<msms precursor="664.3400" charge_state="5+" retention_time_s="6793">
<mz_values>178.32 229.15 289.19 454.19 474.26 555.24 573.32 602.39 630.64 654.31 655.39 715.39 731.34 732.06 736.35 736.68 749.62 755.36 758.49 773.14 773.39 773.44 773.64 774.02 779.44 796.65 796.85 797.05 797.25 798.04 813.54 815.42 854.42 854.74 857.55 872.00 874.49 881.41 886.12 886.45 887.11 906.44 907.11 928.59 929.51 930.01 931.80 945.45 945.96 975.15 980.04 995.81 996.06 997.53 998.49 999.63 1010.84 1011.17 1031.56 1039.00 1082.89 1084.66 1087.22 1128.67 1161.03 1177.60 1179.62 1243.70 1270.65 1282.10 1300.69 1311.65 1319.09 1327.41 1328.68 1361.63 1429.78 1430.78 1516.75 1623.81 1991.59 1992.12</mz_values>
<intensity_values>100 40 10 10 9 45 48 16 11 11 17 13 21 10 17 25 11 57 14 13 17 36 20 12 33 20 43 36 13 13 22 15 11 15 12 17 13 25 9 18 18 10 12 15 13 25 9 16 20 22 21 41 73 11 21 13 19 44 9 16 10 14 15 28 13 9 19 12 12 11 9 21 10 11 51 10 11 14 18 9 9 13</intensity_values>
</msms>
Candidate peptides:
1) AVTSILRVAAEDWKKGDTFSC(cam)M(ox)VGHEALPL: near certain, 99%
Molecular formula: C146H233N39O45S2; Calculated mass: 3316.6584 Da; Matched intensity: 38%; Bonds covered: 18 of 29; Source protein: Immunoglobulin heavy constant alpha 1 (IGHA1, P01876); Residues: 293-322; Protein's organism: Homo sapiens; Neutral mass: 3316.664 Da; Residues the ladder does not order: V2-T3, S4-L6, K15-G16, F19-G24, E26-A27, P29-L30
Peak assignments: 229.15: y2 | 736.35: y19(3+) | 1623.81: y29(2+) | 1082.89: y29(3+) | 731.34: z13(2+) | 881.41: z16(2+) | 945.45: z17(2+) | 630.64: z17(3+) | 774.02: z20(3+) | 906.44: z24(3+) | 1010.84: z27(3+) | 289.19: c3 | 602.39: c6 | 758.49: c7 | 857.55: c8 | 928.59: c9 | 999.63: c10 | 1128.67: c11 | 1243.70: c12 | 1429.78: c13 | 715.39: c13(2+) | 779.44: c14(2+) | 872.00: c16(2+) | 929.51: c17(2+) | 980.04: c18(2+) | 886.12: c24(3+) | 931.80: c25(3+) | 998.49: c27(3+) | 1361.63: z12+1 | 1311.65: b24-17(2+) | 736.68: y19(3+) isotope | 886.45: c24(3+) isotope | 930.01: c17(2+) isotope | 945.96: z17(2+) isotope | 1011.17: z27(3+) isotope | 1430.78: c13 isotope

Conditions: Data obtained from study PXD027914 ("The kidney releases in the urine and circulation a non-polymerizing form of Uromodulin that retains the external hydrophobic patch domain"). Biological source: Homo sapiens. Experimental condition: method: Orbitrap Fusion Lumos, chymotrypsin digest, EThcD. The peptides come from proteins digested with chymotrypsin. Fragmentation by EThcD.